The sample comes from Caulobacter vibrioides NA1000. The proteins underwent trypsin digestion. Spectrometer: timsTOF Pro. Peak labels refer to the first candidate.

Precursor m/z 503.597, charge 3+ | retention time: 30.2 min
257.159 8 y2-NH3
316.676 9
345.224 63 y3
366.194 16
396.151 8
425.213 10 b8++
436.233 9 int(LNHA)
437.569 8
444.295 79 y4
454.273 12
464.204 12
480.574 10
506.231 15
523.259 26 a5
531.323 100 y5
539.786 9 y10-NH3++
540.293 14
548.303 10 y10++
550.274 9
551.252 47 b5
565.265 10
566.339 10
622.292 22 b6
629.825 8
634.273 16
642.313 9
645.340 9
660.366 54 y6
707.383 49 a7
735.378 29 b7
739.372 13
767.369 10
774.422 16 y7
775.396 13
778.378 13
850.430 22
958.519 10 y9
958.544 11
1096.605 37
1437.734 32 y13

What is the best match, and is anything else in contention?
* ADLNHALNESVAVR (99%)

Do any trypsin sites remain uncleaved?
No, none.

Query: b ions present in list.
b5, b6, b7 and b8.

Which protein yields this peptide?
TonB-dependent receptor (CCNA_00028, A0A0H3C5S7), residues 206 to 219.